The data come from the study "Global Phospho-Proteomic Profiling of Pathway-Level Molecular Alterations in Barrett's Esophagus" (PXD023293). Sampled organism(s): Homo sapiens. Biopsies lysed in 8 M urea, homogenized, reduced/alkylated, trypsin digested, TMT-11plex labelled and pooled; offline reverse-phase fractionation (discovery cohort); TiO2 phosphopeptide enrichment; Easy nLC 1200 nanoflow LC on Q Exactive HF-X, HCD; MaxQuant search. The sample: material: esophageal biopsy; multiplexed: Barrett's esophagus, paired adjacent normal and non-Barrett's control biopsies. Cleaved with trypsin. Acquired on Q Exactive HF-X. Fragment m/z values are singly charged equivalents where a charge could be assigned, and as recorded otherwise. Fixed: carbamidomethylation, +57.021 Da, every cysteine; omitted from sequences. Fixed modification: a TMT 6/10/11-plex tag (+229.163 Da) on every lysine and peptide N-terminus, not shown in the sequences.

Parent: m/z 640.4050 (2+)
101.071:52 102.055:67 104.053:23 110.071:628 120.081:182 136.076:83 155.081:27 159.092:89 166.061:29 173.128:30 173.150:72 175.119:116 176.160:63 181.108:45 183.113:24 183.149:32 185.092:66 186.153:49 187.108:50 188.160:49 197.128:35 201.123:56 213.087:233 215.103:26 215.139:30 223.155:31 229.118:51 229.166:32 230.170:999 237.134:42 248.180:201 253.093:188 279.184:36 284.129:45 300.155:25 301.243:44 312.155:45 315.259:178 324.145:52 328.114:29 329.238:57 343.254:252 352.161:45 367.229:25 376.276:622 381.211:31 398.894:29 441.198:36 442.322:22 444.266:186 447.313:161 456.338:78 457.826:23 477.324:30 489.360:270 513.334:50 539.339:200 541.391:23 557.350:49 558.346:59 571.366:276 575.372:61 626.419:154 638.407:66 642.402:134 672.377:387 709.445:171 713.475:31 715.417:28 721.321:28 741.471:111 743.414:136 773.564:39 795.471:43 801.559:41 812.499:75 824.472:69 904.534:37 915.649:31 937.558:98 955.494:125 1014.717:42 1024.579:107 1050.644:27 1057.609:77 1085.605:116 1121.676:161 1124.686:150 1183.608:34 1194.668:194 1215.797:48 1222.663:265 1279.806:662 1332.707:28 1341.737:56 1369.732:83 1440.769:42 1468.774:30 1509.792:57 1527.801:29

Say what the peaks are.
376.276 y1+, 539.339 y2+, 638.407 y3+, 709.445 y4+, 824.472 y5+, 937.558 y6+, 343.254 b1+, 456.338 b2+, 571.366 b3+, 642.402 b4+, 741.471 b5+, 904.534 b6+, 315.259 a1+, 713.475 a5+, 1279.806 prec+, 300.155 internal LDA, 136.076 imm Y, 230.170 intact tag

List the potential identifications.
ILDAVYK (prob. 0.98)

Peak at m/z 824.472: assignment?
Ion y5+ is the peak at m/z 824.472: the last 5 residues (DAVYK), charge 1+.

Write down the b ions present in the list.
b1, b2, b3, b4, b5 and b6.